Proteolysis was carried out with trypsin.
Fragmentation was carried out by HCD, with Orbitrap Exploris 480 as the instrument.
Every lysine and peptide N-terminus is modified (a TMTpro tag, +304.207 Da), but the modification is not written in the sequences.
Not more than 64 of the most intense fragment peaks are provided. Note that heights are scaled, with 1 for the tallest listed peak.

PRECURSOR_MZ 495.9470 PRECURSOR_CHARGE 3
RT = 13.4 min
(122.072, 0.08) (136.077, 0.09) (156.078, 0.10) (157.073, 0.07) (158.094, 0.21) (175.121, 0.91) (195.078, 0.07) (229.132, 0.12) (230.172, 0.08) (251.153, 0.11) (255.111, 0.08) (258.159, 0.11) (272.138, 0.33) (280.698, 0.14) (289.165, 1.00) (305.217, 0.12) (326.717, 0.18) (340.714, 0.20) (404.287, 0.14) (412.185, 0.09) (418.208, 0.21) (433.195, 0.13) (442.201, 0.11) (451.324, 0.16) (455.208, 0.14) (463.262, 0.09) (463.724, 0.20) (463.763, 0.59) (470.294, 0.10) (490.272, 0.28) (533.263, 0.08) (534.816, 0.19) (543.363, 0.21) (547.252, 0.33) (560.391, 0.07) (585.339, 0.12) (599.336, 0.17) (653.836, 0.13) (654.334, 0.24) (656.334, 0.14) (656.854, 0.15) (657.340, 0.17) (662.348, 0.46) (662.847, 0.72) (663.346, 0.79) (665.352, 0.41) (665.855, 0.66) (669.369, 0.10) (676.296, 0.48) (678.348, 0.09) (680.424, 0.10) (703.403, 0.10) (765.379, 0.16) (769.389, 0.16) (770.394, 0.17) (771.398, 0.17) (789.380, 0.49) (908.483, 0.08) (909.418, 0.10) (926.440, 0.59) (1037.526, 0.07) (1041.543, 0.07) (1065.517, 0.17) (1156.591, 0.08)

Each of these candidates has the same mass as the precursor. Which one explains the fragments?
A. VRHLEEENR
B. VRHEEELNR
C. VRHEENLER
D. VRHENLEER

A fits best.

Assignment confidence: 99%
Explained peaks:
175.121 → y1 +R
289.165 → y2 +N
418.208 → y3 +E
547.252 → y4 +E
676.296 → y5 +E
789.380 → y6 +L
926.440 → y7 +H
463.724 → y7++
404.287 → b1 +V
560.391 → b2 +R
280.698 → b2++
470.294 → b5++ +HLE
534.816 → b6++ +E
599.336 → b7++ +E
158.094 → y1-NH3
272.138 → y2-NH3
909.418 → y7-NH3
455.208 → y7-NH3++
1065.517 → y8-NH3
533.263 → y8-NH3++
543.363 → b2-NH3
680.424 → b3-NH3
340.714 → b3-NH3++
490.272 → p-NH3+++
251.153 → HL internal
305.217 → tag ion